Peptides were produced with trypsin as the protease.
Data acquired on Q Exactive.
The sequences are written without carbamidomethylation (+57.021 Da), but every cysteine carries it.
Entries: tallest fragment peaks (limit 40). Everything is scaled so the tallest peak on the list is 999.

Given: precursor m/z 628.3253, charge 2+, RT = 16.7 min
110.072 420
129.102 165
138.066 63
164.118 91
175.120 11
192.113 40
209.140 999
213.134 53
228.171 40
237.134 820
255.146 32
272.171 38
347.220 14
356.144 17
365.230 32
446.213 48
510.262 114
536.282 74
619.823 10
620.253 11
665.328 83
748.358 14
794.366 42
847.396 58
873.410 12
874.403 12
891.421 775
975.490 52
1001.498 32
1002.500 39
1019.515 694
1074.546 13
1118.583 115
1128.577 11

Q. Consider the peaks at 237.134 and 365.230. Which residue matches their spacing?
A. A difference of 128.096 is observed; it matches lysine (K), residue mass 128.095.

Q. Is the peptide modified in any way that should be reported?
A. Modifications to report: none.

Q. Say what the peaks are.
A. 110.072 -> immonium H, 175.120 -> y1, 209.140 -> a2, 228.171 -> internal-VK, 237.134 -> b2, 255.146 -> y2-NH3, 272.171 -> y2, 347.220 -> b3-H2O, 356.144 -> internal-PEE, 365.230 -> b3, 446.213 -> y7(2+), 510.262 -> y8(2+), 536.282 -> y4, 620.253 -> internal-PEEYT, 665.328 -> y5, 794.366 -> y6, 873.410 -> y7-H2O, 891.421 -> y7, 1001.498 -> y8-H2O, 1002.500 -> y8-H2O 13C, 1019.515 -> y8, 1118.583 -> y9

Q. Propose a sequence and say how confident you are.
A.
- HVKPEEYTPR (0.99)

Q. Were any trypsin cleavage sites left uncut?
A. Count: 0.

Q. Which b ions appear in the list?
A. b2 and b3.

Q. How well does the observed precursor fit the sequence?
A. By calculation the m/z is 628.3251, which means an error of +0.3 ppm.

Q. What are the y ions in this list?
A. y1, y2, y4, y5, y6, y7, y8 and y9.